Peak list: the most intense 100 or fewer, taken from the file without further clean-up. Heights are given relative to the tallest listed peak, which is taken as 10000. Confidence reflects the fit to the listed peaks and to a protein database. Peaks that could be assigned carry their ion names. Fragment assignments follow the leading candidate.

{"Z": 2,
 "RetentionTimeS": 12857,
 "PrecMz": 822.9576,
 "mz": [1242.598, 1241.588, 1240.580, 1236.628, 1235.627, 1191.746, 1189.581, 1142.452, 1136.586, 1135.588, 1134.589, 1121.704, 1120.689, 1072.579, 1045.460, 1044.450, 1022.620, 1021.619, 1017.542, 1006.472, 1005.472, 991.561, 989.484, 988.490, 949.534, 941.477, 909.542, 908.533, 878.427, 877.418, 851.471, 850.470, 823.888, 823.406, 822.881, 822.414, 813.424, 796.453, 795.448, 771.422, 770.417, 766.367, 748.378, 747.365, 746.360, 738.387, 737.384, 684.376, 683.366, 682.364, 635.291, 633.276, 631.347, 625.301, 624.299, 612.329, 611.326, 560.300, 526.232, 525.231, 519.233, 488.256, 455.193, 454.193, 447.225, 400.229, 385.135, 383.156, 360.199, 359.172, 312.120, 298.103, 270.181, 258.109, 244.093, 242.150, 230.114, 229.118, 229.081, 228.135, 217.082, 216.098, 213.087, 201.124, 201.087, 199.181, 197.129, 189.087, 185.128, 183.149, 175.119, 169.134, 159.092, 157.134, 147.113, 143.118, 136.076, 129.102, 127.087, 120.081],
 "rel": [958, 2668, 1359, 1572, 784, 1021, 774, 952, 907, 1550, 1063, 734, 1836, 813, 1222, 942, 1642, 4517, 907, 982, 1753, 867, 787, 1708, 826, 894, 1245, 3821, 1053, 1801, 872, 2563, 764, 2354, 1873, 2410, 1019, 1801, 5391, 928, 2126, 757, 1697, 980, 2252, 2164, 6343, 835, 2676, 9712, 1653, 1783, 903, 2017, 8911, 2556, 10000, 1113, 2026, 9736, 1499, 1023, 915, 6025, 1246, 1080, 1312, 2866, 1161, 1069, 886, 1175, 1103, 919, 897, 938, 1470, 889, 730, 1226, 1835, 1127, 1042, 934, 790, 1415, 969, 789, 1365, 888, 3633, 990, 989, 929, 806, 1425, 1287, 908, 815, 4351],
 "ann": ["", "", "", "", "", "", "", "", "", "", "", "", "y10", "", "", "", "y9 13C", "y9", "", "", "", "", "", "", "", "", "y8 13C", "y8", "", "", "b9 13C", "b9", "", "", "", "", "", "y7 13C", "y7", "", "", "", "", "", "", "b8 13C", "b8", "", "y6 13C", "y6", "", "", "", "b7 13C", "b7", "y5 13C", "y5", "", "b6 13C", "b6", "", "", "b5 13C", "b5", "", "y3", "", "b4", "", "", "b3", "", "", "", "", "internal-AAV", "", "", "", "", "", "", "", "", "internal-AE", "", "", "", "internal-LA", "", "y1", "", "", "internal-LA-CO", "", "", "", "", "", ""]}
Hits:
  (pyro)-QAEAAAVLLLAPNPQR | 0.99
Modifications: cyclisation to pyroglutamate on the N-terminus | Elemental formula: C73H121N21O22 | Calculated monoisotopic mass: 1643.8995 Da | Cleavages seen: 11 of 15 | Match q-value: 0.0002 | Residues the ladder does not order: Q1-E3, P12-N13, P14-Q15

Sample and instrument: Recorded for this sample: organism: Synechococcus; treatment: cyanophage infection. The protease here was trypsin. Instrument and fragmentation method: Q Exactive, HCD.